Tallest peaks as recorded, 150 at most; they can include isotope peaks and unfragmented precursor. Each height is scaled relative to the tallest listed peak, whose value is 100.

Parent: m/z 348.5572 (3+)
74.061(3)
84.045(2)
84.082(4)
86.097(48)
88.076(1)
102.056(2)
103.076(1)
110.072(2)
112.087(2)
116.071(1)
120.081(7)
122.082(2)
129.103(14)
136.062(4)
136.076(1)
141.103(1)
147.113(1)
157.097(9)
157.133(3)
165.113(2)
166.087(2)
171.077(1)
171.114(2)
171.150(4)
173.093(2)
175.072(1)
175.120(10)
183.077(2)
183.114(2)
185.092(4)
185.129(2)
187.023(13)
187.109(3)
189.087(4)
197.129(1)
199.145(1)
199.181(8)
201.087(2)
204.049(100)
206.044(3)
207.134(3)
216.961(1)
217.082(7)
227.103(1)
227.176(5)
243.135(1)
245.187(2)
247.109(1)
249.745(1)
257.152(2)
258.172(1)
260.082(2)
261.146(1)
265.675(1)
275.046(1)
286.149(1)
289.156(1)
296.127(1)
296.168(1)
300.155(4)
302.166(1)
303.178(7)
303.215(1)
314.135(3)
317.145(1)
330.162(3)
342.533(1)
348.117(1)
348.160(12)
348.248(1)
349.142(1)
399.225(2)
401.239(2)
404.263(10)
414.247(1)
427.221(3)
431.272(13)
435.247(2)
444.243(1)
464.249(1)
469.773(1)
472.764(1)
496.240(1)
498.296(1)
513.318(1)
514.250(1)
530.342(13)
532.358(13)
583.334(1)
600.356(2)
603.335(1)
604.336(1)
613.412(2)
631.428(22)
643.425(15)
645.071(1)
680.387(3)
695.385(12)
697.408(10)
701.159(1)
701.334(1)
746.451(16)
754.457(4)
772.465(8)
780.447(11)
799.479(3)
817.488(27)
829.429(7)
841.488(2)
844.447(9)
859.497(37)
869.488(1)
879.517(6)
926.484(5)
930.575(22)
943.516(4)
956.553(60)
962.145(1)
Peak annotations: 74.06 = immonium T, 84.08 = immonium K-NH3, 86.10 = immonium L/I, 112.09 = immonium R-NH3, 175.12 = y1, 199.18 = a2, 227.18 = b2, 258.17 = y4-NH3(2+), 300.16 = LAD internal, 303.22 = y2, 399.23 = LADV internal, 404.26 = y3, 532.36 = y4, 613.41 = y5-H2O, 631.43 = y5, 746.45 = y6, 799.48 = y7-H2O, 817.49 = y7, 930.58 = y8
Best hit: ILADVKTKR
Match confidence: firm
Also possible: none found
Mods: none
Calculated monoisotopic mass: 1042.6499 Da
Precursor mass error: -0.1 ppm
Share of listed intensity explained: 29%
Bonds covered: 8 of 8
Organism: Homo sapiens
Stretches of unproven order: none

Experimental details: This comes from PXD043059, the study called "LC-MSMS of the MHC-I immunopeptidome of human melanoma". Sample from Homo sapiens. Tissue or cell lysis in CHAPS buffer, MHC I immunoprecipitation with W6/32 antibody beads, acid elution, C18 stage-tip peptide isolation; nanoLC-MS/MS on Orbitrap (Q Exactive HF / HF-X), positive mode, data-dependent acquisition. The sample: extract: MHC class I immunoprecipitated peptides. These are peptides measured without any protease digest.